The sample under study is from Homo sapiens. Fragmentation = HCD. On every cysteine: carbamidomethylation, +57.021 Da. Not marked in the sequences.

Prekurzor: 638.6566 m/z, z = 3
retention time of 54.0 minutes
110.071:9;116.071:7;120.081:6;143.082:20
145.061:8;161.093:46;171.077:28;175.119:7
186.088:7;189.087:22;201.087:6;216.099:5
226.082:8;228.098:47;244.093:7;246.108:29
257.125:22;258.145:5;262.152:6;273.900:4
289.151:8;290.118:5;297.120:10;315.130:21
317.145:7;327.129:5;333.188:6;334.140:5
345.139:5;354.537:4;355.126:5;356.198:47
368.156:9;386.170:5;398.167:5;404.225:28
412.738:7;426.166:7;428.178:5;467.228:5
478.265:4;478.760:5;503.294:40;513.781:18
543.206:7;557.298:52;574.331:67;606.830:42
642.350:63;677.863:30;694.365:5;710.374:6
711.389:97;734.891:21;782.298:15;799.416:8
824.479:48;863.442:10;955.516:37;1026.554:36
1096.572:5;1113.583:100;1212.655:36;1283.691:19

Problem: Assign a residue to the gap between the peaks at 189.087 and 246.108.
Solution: Gap of 57.021 observed, consistent with residue mass 57.021 for glycine (G).

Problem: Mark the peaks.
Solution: 175.119 y1 +R | 262.152 y2 +S | 333.188 y3 +A | 404.225 y4 +A | 503.294 y5 +V | 574.331 y6 +A | 711.389 y7 +H | 356.198 y7^2+ | 824.479 y8 +L | 412.738 y8^2+ | 955.516 y9 +M | 478.265 y9^2+ | 1026.554 y10 +A | 513.781 y10^2+ | 1113.583 y11 +S | 557.298 y11^2+ | 1212.655 y12 +V | 606.830 y12^2+ | 1283.691 y13 +A | 642.350 y13^2+ | 677.863 y14^2+ +A | 734.891 y15^2+ +N | 799.416 y16^2+ +E | 863.442 y18^2+ +GA | 189.087 b2 +TS | 246.108 b3 +G | 317.145 b4 +A | 694.365 y7-17 | 1096.572 y11-17 | 171.077 b2-18 | 228.098 b3-18 | 428.178 b5-18 | 543.206 b6-17 | 161.093 a2 | 289.151 a4 | 143.082 internal AA | 145.061 internal SG | 186.088 internal NA | 201.087 internal AE | 216.099 internal SGA | 226.082 internal EN-18 | 244.093 internal EN | 257.125 internal NAA | 258.145 internal AVS | 290.118 internal SAM | 297.120 internal AEN-18 | 315.130 internal AEN | 345.139 internal SGAE | 386.170 internal AENA | 110.071 imm. H

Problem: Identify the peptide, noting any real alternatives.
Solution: TSGAENAAVSAMLHAVAASR
Confidence: high

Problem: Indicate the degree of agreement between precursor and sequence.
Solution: Referenced to the computed m/z of 638.6548, the error is +2.9 ppm.

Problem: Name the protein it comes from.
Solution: Coiled-coil domain-containing protein 97 (CCDC97, Q96F63), residues 55 to 74.

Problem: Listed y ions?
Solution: y1, y2, y3, y4, y5, y6, y7, y8, y9, y10, y11, y12, y13, y14, y15, y16 and y18.